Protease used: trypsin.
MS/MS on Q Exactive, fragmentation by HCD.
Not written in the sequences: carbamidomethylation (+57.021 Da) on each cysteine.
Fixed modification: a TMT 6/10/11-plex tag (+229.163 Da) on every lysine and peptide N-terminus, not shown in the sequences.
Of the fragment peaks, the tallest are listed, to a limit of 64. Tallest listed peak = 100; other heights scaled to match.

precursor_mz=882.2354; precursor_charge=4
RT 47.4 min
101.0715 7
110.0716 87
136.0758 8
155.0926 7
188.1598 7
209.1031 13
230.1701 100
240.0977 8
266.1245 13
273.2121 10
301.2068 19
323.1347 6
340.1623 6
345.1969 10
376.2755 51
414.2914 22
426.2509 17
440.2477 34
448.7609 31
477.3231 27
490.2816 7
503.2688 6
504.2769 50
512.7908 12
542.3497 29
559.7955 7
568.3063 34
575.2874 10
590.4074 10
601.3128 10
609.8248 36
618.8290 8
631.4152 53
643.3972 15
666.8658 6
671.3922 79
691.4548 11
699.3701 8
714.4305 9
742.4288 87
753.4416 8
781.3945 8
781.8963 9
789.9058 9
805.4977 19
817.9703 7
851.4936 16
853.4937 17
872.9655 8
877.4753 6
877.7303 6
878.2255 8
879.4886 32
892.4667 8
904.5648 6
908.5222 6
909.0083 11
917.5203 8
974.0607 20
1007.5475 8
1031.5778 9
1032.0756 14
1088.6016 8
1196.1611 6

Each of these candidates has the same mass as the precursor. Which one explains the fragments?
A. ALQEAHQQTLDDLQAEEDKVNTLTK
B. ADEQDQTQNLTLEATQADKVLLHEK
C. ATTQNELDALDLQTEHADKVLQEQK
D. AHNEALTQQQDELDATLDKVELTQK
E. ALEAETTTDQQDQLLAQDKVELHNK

ALQEAHQQTLDDLQAEEDKVNTLTK, candidate A. Matching b and y ions: 24 for A, 2 for B, 2 for C, 3 for D and 3 for E.

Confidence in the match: very high
Peak labels: [(101.0715, "Q immonium"), (110.0716, "H immonium"), (209.1031, "AH internal"), (230.1701, "whole tag"), (266.1245, "HQ internal"), (273.2121, "a_1"), (301.2068, "b_1"), (376.2755, "y_1"), (414.2914, "b_2"), (440.2477, "b_6^2"), (477.3231, "y_2"), (504.2769, "b_7^2"), (542.3497, "b_3"), (559.7955, "b_8-17^2"), (568.3063, "b_8^2"), (590.4074, "y_3"), (609.8248, "b_9-18^2"), (618.8290, "b_9^2"), (631.4152, "y_7^2"), (643.3972, "a_4"), (671.3922, "b_4"), (691.4548, "y_4"), (714.4305, "a_5"), (742.4288, "b_5"), (781.3945, "b_12-18^2"), (781.8963, "b_12-18^2 isotope"), (805.4977, "y_5"), (817.9703, "y_10^2"), (851.4936, "a_6"), (853.4937, "y_11^2"), (877.7303, "precursor-18^4"), (879.4886, "b_6"), (904.5648, "y_6"), (908.5222, "y_12-18^2"), (909.0083, "y_12-17^2"), (917.5203, "y_12^2"), (974.0607, "y_13^2"), (1007.5475, "b_7"), (1031.5778, "y_14^2"), (1032.0756, "y_14^2 isotope"), (1196.1611, "y_17^2")]